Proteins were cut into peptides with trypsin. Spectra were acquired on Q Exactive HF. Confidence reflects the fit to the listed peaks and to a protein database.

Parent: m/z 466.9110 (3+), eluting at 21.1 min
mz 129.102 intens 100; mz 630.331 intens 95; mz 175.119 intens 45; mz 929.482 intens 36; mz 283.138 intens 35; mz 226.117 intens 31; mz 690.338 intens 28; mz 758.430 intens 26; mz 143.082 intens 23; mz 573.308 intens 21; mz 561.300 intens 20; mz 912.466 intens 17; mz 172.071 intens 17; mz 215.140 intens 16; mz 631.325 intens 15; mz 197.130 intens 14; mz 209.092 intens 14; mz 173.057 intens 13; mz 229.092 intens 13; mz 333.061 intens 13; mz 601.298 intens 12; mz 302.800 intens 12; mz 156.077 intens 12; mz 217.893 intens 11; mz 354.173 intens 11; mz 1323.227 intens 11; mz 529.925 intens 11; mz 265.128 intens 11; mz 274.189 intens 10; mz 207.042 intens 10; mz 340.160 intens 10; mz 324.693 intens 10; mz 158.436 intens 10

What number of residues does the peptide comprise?
Residues: 15.

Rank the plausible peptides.
AAGNGVGNKGNANVR
P(correct): 99%

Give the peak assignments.
143.082 b2, 175.119 y1, 229.092 internal GNG, 274.189 y2, 573.308 y5, 630.331 y6, 758.430 y7, 912.466 y9-NH3, 929.482 y9

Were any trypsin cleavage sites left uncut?
1 (after K9).